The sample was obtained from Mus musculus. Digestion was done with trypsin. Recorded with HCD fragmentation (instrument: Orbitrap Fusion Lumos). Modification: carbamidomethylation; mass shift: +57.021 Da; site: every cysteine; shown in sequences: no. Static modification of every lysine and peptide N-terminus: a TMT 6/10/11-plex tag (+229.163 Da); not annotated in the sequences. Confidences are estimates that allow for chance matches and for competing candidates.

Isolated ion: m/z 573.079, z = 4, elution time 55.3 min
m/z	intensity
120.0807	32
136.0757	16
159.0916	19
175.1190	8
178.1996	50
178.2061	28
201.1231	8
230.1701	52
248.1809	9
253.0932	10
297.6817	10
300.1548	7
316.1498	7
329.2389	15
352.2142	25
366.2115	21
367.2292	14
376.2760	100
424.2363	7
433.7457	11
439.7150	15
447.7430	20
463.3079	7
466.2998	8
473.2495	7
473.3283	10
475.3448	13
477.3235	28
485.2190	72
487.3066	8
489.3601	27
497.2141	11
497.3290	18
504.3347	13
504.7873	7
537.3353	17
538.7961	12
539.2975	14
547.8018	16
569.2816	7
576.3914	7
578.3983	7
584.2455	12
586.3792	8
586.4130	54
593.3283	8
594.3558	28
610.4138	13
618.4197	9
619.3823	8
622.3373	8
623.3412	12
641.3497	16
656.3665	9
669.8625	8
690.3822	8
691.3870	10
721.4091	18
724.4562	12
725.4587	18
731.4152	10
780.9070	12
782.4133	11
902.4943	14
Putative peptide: HVAGHYISPFHDIPLK
Chance of being right: 0.99
Modifications: only the fixed ones; Formula: C103[13C]8H167N25[15N]2O25; Theoretical neutral mass: 2288.2836 Da; Matched intensity: 43%; Bonds covered: 11 of 15; Protein's organism: Mus musculus; Observed mass: 2288.287 Da
Matched peaks:
120.0807: imm F
136.0757: imm Y
230.1701: intact tag
297.6817: b4++
366.2115: b5++
367.2292: b1
376.2760: y1
447.7430: b6++
466.2998: b2
489.3601: y2
497.2141: internal-PFHD
537.3353: b3
538.7961: b8-H2O++
539.2975: b8-H2O++ 13C
547.8018: b8++
586.4130: y3
594.3558: b4
669.8625: b10++
731.4152: b5